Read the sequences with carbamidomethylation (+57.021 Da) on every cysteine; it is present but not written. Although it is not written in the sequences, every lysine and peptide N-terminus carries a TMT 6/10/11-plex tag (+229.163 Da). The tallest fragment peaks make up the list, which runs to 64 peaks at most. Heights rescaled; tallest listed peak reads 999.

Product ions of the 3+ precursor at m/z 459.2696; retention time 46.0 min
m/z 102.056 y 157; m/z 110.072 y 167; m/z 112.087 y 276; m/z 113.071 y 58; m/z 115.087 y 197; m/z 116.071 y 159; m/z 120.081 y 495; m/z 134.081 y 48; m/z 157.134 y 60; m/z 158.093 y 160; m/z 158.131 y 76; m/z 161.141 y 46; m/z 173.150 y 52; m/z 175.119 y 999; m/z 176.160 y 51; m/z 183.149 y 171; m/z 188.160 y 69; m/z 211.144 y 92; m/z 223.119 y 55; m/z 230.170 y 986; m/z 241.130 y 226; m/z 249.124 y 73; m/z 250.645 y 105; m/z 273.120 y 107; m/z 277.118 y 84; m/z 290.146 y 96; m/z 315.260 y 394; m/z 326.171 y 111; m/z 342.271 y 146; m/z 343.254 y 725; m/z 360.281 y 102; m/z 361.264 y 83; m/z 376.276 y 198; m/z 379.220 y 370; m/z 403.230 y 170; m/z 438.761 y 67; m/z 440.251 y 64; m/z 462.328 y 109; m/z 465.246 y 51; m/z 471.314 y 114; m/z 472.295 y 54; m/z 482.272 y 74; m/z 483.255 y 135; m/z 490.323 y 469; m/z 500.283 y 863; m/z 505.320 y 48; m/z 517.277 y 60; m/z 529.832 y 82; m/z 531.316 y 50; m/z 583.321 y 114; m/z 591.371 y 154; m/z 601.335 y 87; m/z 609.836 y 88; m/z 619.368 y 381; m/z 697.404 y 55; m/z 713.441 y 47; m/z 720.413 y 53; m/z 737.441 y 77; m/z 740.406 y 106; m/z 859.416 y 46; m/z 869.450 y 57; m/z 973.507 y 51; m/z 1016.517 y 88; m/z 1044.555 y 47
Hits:
1. LFETRPLDR	0.99
Theoretical neutral mass: 1374.7822 Da
Error: +3.4 ppm
Organism: Mus musculus
Peak annotations: 102.056 -> immonium E; 112.087 -> immonium R-NH3; 120.081 -> immonium F; 158.093 -> y1-NH3; 175.119 -> y1; 183.149 -> int(PL-CO); 211.144 -> int(PL); 230.170 -> cleaved tag; 249.124 -> int(FE-CO); 250.645 -> y4^2+; 273.120 -> y2-NH3; 277.118 -> int(FE); 290.146 -> y2; 315.260 -> a1; 326.171 -> int(PLD); 343.254 -> b1; 379.220 -> y6^2+; 403.230 -> y3; 438.761 -> b5^2+; 462.328 -> a2; 482.272 -> y4-H2O; 483.255 -> y4-NH3; 490.323 -> b2; 500.283 -> y4; 517.277 -> y8^2+; 591.371 -> a3; 619.368 -> b3; 720.413 -> b4; 740.406 -> y6-NH3; 869.450 -> y7-NH3; 1016.517 -> y8-NH3

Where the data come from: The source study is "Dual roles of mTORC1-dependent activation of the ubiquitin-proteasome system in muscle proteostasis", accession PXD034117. Taxonomy: Mus musculus. Conditions of this sample: material: skeletal muscle. The digestion used trypsin. Mass spectrometer: Q Exactive HF.